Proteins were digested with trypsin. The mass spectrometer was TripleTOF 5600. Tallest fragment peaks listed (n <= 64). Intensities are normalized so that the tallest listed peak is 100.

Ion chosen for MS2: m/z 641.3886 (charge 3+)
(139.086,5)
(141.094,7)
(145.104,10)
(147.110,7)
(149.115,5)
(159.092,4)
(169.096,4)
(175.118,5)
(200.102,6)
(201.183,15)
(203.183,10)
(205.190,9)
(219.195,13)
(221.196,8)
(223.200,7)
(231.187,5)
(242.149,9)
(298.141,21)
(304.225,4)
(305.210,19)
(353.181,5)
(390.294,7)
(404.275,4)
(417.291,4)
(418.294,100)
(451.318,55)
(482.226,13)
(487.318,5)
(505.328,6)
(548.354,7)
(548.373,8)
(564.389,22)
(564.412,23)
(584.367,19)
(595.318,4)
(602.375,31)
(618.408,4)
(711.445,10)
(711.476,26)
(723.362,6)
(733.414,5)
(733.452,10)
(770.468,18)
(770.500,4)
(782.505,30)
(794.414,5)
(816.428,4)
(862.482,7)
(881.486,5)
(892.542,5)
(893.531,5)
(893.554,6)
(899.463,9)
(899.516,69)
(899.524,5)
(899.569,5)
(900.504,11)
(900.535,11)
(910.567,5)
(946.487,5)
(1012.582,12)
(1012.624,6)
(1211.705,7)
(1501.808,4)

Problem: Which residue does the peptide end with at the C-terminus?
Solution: That is lysine (K).

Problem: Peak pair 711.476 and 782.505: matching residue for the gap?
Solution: The distance between the peaks is 71.029, which fits the residue mass of alanine (A), 71.037.

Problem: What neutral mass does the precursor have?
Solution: Multiplying (m/z − 1.00728) by 3 gives a neutral mass of 1921.144 Da.

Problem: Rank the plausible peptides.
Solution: (+304.21)-LPSPAEIQAFLK(+304.21)
Estimated probability: 99%
Next best: none close

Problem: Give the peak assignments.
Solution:
ion	m/z
internal PA	169.096
internal QA	200.102
internal IQ	242.149
internal PAE	298.141
intact tag	305.210
internal PSPA	353.181
b1	418.294
y1	451.318
internal PSPAE	482.226
y2	564.412
b3-H2O	584.367
b3	602.375
y3	711.476
b5	770.468
y4	782.505
b6-H2O	881.486
y5-NH3	893.531
b6	899.516
y5	910.567
b7	1012.582
b9	1211.705

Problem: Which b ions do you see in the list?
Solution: b1, b3, b5, b6, b7 and b9.

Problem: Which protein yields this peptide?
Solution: Myosin XVB (TRAF3IP3, A0ABI8AM59), residues 245 to 256.

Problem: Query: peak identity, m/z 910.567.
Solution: The peak at m/z 910.567 is y5: the last 5 residues (QAFLK), charge 1+.